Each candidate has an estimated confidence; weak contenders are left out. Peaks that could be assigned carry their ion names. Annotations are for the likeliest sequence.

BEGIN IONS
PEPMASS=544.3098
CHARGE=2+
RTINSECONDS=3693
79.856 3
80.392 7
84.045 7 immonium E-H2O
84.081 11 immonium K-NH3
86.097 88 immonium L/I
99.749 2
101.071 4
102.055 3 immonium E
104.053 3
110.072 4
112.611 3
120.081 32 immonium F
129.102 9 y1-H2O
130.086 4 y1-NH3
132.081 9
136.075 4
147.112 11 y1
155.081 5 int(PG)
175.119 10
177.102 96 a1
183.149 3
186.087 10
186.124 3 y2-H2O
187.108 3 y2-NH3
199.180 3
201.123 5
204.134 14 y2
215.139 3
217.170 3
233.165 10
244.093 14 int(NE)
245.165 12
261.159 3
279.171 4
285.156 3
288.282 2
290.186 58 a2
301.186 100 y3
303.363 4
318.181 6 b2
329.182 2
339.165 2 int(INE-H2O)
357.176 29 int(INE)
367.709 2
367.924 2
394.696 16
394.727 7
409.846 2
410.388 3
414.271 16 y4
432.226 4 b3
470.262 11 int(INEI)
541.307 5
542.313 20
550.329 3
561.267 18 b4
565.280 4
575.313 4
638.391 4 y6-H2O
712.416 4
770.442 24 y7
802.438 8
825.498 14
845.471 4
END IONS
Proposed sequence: [+57.0215]-FINEILPGK [75%]
Measured neutral mass: 1086.605 Da

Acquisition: The origin of the sample is Schistosoma mansoni. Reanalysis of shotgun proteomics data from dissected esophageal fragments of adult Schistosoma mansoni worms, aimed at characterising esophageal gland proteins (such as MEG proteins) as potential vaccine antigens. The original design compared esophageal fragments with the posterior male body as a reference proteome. Sample details: material: esophageal fragment of adult worm; time: adult, 45 days after mouse infection. Digest: trypsin. Analysis was carried out on Q Exactive HF.